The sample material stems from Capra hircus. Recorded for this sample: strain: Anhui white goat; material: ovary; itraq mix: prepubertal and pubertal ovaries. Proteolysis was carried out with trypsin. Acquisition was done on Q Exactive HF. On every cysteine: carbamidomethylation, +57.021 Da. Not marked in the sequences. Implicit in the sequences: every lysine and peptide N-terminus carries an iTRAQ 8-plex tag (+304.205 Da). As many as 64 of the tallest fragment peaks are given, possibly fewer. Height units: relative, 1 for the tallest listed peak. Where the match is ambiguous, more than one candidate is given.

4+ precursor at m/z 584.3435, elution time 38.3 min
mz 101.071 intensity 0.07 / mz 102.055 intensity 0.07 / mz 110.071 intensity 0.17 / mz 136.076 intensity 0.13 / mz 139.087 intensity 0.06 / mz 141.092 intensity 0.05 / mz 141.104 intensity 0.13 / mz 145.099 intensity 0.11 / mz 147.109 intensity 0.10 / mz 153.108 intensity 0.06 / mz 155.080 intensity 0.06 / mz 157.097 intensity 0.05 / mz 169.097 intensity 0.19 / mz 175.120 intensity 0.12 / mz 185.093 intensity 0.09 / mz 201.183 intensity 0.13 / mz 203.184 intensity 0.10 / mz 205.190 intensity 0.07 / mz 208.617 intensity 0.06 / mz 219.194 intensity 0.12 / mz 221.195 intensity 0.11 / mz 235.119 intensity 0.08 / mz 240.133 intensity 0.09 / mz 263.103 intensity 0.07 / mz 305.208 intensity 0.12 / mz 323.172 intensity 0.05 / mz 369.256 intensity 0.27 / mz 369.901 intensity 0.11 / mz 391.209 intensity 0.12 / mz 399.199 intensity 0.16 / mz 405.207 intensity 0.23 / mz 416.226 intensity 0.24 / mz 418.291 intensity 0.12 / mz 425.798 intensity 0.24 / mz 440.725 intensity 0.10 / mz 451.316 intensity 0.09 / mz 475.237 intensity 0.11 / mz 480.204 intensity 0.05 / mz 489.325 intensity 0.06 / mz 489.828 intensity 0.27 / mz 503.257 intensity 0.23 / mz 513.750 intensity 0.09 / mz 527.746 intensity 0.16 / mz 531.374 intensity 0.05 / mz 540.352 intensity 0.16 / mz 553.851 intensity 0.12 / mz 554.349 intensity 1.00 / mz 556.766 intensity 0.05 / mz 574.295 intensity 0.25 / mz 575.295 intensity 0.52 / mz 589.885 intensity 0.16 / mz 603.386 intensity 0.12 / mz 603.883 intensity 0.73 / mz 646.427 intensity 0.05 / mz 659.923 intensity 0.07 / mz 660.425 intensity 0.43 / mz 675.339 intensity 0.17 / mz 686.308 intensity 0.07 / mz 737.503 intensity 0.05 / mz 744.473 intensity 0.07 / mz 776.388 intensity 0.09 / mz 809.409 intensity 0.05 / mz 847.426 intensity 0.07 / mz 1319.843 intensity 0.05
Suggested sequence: KIQEVLPAATTASPGSR, firm, 99%
Elemental formula: C88[13C]14H176N28[15N]2O31; Monoisotopic mass: 2333.3528 Da; Precursor mass error: -3.4 ppm; Intensity explained: 54%; Precursor neutral mass: 2333.345 Da
Peak labels: 175.120 [y1]; 416.226 [y4]; 208.617 [y4^2]; 503.257 [y5]; 574.295 [y6]; 675.339 [y7]; 776.388 [y8]; 847.426 [y9]; 737.503 [b1]; 369.256 [b1^2]; 425.798 [b2^2]; 489.828 [b3^2]; 554.349 [b4^2]; 603.883 [b5^2]; 1319.843 [b6]; 660.425 [b6^2]; 744.473 [b8^2]; 399.199 [y4-NH3]; 155.080 [int(PG)]; 157.097 [int(SP-CO)]; 169.097 [int(PA)]; 185.093 [int(SP)]; 240.133 [int(PAA)]; 101.071 [imm. Q]; 102.055 [imm. E]